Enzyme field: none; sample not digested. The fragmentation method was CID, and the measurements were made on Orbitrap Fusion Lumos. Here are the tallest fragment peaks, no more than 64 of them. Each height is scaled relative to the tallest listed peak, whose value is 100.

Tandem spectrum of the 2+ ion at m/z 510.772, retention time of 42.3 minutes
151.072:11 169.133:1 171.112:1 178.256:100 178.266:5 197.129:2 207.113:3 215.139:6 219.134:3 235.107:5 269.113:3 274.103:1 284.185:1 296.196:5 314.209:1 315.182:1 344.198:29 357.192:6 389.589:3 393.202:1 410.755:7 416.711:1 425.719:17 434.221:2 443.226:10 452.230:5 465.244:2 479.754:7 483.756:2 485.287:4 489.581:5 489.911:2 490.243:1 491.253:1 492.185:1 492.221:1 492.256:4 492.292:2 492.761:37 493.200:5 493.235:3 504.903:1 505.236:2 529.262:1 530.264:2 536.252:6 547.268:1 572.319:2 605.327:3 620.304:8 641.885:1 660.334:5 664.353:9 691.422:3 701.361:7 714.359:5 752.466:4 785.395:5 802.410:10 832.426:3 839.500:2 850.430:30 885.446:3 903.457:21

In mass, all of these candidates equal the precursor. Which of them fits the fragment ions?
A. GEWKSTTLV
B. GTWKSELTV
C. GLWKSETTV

Answer: C (GLWKSETTV).

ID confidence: 0.99
Assigned peaks: 171.112 b2 | 219.134 y2 | 357.192 b3 | 416.711 y7-H2O++ | 425.719 y7++ | 443.226 b8-H2O++ | 452.230 b8++ | 485.287 b4 | 536.252 y5 | 572.319 b5 | 664.353 y6 | 701.361 b6 | 802.410 b7 | 832.426 y7-H2O | 850.430 y7 | 885.446 b8-H2O | 903.457 b8